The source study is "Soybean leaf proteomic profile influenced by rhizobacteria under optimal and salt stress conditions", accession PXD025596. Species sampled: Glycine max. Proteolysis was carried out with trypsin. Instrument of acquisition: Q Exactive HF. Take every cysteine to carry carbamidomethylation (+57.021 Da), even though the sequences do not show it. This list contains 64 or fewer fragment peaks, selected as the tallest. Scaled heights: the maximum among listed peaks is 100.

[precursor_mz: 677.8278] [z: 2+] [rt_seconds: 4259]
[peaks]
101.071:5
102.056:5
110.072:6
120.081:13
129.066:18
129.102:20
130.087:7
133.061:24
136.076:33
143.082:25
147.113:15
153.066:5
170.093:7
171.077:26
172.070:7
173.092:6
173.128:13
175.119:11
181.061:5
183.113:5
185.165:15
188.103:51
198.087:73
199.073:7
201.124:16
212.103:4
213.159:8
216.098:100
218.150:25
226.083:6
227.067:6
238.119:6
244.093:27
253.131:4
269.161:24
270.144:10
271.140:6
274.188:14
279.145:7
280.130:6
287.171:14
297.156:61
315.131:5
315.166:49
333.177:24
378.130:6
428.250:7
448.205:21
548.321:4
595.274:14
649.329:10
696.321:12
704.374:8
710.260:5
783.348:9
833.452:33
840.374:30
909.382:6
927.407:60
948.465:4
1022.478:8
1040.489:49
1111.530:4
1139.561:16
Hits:
#1 NTVLSGSTFDDAK (99%)
Chemical formula: C57H91N15O23
Theoretical neutral mass: 1353.6412 Da
Precursor error: -0.1 ppm
Matched intensity: 65%
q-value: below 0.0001
Residues the ladder does not order: N1-T2
Fragment matches:
ion	m/z
imm(F)	120.081
y(1)-H2O	129.102
y(1)-NH3	130.087
y(1)	147.113
VL-CO internal	185.165
a(2)	188.103
b(2)-H2O	198.087
b(2)-NH3	199.073
y(2)-NH3	201.124
VL internal	213.159
b(2)	216.098
y(2)	218.150
a(3)	287.171
b(3)-H2O	297.156
b(3)	315.166
y(3)	333.177
FDD internal	378.130
b(4)	428.250
y(4)	448.205
y(5)	595.274
y(6)	696.321
y(7)	783.348
y(8)	840.374
y(9)	927.407
b(10)	1022.478
y(10)	1040.489
y(11)	1139.561